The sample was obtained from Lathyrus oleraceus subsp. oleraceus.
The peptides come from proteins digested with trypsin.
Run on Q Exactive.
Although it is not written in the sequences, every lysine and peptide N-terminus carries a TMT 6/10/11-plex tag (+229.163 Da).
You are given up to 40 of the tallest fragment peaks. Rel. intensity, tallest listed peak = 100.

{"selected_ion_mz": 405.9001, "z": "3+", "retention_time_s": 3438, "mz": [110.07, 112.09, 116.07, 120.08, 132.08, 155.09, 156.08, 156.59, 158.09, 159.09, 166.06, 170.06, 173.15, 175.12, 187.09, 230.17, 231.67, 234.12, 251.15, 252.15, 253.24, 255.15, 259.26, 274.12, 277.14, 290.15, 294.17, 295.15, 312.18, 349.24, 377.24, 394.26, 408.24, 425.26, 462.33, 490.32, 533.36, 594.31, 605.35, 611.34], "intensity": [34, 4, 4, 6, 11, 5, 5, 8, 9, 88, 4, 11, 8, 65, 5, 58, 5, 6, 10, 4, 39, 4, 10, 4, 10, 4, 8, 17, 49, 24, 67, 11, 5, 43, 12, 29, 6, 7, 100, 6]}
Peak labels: 175.12 = y1, 312.18 = y2, 156.59 = y2^2, 425.26 = y3, 611.34 = y4, 377.24 = b1, 490.32 = b2, 605.35 = b3, 158.09 = y1-17, 294.17 = y2-18, 295.15 = y2-17, 408.24 = y3-17, 594.31 = y4-17, 349.24 = a1, 462.33 = a2, 251.15 = int(LH), 110.07 = imm. H, 112.09 = imm. R-17, 120.08 = imm. F, 159.09 = imm. W, 230.17 = intact tag
Best match: FIDWLHR (confidence 0.99)
Modified residues: only the fixed ones | Monoisotopic mass: 1214.6763 Da | Precursor mass error: +1.8 ppm | Bonds covered: 6 of 6